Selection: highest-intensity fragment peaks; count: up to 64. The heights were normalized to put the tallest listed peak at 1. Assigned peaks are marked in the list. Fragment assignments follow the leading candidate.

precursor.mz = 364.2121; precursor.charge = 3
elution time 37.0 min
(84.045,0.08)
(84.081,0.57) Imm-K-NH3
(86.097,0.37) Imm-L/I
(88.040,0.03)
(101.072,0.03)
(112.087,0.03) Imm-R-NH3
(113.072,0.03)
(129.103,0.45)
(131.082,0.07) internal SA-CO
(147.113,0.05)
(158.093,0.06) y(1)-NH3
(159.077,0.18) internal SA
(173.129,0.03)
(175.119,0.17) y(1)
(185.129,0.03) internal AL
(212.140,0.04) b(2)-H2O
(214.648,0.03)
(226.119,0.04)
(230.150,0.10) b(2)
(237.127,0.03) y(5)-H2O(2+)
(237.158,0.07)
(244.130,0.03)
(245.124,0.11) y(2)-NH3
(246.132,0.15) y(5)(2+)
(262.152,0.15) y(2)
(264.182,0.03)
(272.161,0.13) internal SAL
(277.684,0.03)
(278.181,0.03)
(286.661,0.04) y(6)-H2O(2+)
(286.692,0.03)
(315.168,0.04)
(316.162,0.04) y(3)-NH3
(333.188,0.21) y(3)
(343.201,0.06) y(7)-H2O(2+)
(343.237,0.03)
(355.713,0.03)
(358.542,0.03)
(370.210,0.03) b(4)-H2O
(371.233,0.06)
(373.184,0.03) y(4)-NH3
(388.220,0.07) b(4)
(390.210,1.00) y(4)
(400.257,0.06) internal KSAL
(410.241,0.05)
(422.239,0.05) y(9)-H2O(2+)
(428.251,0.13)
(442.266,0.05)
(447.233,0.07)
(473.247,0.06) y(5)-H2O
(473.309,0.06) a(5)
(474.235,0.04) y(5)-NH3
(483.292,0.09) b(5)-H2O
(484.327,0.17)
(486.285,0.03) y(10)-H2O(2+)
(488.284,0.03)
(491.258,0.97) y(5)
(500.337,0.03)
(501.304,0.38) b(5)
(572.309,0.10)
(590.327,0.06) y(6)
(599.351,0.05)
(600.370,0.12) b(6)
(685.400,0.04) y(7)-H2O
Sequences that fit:
#1 TKSALVTGASR	95%
Precursor mass error: +0.2 ppm
Intensity explained: 75%
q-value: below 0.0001
Protein: 3-oxoacyl-[acyl-carrier-protein] reductase FabG (fabG, P0A0H9)
Observed mass: 1089.614 Da
Order not shown by the fragments: T1-K2, S3-A4

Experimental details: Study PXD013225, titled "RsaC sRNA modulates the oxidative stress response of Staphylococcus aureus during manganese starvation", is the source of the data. organism=Staphylococcus aureus. Conditions of this sample: material: cytoplasmic proteins; method: label-free nanoLC-MS/MS. The sample was digested using trypsin.